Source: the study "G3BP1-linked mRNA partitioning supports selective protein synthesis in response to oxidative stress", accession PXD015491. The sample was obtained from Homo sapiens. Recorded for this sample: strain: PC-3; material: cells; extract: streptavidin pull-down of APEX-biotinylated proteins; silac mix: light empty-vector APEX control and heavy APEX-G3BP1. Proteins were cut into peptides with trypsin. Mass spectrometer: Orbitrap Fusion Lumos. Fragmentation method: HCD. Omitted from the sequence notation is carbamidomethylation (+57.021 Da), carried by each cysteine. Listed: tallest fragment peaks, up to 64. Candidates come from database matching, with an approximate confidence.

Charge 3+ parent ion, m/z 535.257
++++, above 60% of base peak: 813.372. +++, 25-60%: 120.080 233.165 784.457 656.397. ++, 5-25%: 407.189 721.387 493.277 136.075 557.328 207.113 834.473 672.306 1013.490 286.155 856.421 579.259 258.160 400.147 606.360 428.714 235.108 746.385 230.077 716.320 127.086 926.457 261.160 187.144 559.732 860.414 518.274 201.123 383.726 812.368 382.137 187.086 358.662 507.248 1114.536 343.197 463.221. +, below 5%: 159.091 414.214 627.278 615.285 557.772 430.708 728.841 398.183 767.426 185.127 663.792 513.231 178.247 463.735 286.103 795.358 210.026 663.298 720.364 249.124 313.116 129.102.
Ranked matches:
  FLNDTSLPHSCFR[+10.0083]: confident, 99%
Modifications: a heavy SILAC label on R13
Theoretical neutral mass: 1602.7488 Da
Explained intensity: 47%
Protein match: Unconventional myosin-Ib (MYO1B, O43795)
Location: 499-511
Observed mass: 1602.749 Da
Order not fixed by the main ion series: F1-L2, S10-F12
Assigned peaks: 185.127 (y1); 579.259 (y4); 716.320 (y5); 358.662 (y5++); 813.372 (y6); 407.189 (y6++); 926.457 (y7); 463.735 (y7++); 1013.490 (y8); 507.248 (y8++); 1114.536 (y9); 557.772 (y9++); 615.285 (y10++); 672.306 (y11++); 261.160 (b2); 795.358 (y6-H2O); 398.183 (y6-H2O++); 663.298 (y11-H2O++); 663.792 (y11-NH3++); 233.165 (a2); 201.123 (int SL); 230.077 (int ND); 120.080 (Imm-F)